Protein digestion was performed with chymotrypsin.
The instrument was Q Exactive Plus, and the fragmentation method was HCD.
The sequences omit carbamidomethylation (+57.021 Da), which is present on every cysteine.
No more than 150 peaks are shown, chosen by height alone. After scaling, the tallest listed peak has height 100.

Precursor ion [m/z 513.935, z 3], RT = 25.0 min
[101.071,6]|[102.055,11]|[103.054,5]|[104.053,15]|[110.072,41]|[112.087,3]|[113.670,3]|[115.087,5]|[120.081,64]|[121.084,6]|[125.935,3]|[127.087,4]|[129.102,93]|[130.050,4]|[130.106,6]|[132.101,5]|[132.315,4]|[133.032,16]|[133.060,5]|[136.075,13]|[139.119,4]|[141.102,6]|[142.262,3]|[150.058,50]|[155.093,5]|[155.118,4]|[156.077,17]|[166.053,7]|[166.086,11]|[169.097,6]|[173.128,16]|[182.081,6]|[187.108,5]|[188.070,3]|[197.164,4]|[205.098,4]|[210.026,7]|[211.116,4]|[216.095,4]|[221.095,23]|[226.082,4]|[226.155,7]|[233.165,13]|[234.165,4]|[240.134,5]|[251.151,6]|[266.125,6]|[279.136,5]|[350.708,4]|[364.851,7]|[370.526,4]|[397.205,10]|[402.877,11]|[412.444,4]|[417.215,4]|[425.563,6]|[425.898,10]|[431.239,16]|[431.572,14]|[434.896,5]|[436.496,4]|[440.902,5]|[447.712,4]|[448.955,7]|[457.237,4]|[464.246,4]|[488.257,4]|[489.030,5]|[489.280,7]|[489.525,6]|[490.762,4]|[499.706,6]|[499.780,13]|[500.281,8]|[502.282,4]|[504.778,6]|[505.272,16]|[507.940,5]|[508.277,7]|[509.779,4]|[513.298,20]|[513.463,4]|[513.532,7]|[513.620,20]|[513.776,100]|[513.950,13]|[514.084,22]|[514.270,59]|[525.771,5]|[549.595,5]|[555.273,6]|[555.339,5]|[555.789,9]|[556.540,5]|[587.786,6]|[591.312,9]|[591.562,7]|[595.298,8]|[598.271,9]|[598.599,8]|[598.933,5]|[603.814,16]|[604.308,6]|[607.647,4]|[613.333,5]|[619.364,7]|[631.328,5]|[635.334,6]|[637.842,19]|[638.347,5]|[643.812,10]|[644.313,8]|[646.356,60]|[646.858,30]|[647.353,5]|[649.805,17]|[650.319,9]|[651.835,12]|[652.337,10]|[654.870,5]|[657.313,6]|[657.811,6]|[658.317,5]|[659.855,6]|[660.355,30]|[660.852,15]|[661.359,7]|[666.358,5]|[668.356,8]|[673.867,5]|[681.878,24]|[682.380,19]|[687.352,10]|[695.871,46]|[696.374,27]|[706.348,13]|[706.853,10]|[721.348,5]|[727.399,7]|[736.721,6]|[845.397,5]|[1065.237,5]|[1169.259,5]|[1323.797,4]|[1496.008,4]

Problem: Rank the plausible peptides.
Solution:
1. KLHERRCEPIAM: 99%

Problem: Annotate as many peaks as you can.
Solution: E immonium 102.055, M immonium 104.053, H immonium 110.072, R-NH3 immonium 112.087, y1 150.058, y2 221.095, y4 431.239, b7++ 490.762, prec-H2O+++ 507.940, prec-H2O+++ iso1 508.277, b9-NH3++ 595.298, b9++ 603.814, y10++ 649.805, b10-NH3++ 651.835, b10-NH3++ iso1 652.337, b10++ 660.355, b10++ iso1 660.852, b10++ iso2 661.359, b11-NH3++ 687.352, b11++ 695.871, b11++ iso1 696.374, y11++ 706.348, y11++ iso1 706.853